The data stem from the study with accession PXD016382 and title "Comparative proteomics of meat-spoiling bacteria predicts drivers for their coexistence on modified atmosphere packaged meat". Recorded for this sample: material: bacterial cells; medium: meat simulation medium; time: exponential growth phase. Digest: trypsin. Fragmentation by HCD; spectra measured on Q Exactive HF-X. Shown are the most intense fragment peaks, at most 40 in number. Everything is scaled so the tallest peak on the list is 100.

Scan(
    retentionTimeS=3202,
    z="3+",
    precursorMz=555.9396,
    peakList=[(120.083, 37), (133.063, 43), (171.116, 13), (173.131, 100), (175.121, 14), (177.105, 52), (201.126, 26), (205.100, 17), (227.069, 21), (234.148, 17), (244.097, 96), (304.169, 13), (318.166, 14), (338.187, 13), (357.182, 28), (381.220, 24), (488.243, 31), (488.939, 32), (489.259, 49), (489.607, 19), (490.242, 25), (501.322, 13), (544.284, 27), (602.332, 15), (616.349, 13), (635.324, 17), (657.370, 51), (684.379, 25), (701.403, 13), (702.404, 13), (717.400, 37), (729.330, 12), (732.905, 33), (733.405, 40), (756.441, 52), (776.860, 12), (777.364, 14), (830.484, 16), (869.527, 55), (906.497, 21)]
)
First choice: IDEEISHIFS(+27.99)EYR
Chance of being right: 0.40
Other contenders: something unlisted 0.60
Annotation: 120.08 [immonium F], 175.12 [y1], 201.13 [a2], 338.19 [y2], 490.24 [y7^2], 729.33 [y5], 776.86 [y12^2], 777.36 [y12^2+i]